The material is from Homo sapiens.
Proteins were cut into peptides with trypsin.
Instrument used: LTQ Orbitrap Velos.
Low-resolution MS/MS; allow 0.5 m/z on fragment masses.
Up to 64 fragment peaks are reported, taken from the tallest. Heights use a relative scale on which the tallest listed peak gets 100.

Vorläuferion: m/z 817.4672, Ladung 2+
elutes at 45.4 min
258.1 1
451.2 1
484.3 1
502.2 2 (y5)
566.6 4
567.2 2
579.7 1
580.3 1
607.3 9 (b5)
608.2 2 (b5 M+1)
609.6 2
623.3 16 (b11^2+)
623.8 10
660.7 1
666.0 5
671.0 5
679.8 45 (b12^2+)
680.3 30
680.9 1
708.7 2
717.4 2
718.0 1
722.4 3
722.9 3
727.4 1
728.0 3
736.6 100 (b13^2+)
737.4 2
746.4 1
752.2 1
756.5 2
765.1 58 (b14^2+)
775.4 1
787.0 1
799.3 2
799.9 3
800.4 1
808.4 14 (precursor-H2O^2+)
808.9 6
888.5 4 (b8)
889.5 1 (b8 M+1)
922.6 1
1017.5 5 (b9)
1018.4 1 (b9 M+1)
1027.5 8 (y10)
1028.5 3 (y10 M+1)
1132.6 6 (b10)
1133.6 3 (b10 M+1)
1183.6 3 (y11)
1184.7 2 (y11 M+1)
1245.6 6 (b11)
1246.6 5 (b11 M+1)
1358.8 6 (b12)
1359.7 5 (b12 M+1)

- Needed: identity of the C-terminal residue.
  Serine, S.

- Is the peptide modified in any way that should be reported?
  No, there is none to report.

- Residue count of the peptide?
  A total of 15 residues.

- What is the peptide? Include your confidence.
  LSLHRPALEDLLLGS (99%)

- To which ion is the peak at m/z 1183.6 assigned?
  m/z 1183.6, ion y11, the last 11 residues (RPALEDLLLGS), charge 1+.